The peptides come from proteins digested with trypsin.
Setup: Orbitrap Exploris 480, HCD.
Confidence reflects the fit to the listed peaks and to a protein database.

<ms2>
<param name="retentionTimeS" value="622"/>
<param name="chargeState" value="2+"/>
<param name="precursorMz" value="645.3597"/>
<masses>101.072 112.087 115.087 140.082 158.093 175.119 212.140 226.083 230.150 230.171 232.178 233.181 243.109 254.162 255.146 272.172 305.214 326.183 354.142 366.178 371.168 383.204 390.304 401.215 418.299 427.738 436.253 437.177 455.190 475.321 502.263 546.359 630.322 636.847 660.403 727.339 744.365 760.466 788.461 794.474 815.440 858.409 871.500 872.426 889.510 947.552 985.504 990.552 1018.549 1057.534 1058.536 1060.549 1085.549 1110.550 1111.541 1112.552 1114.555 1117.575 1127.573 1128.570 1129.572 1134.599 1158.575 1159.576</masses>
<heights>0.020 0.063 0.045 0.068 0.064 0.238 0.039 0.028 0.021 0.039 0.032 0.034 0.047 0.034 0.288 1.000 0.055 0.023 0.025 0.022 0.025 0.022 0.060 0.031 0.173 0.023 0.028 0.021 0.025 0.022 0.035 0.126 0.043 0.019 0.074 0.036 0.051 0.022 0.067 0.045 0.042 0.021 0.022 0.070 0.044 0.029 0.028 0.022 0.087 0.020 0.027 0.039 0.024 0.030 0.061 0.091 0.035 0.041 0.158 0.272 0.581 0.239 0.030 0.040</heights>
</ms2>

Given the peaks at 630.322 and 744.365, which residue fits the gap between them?
The match is asparagine (N): gap 114.043, residue mass 114.043.

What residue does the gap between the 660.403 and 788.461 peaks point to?
Difference 128.058, in line with glutamine (Q) (residue mass 128.059).

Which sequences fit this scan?
[TMTpro]-LQNQTEPR, probability 90%

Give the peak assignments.
272.172 y2, 255.146 y2-NH3, 175.119 y1, 418.299 b1, 546.359 b2, 1018.549 b6, 660.403 b3, 872.426 y7, 788.461 b4, 158.093 y1-NH3, 112.087 imm(R-NH3), 390.304 a1, 305.214 intact tag, 744.365 y6, 243.109 internal-QN, 889.510 b5, 630.322 y5, 727.339 y6-NH3, 502.263 y4, 254.162 y2-H2O, 401.215 y3, 371.168 internal-QNQ, 760.466 a4, 871.500 b5-H2O, 383.204 y3-H2O, 990.552 a6, 101.072 imm(Q), 636.847 precursor-NH3^2

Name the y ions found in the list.
y1, y2, y3, y4, y5, y6 and y7.

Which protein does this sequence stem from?
Solute carrier family 25 member 45 (Slc25a45, Q8CFJ7), residues 127 to 134.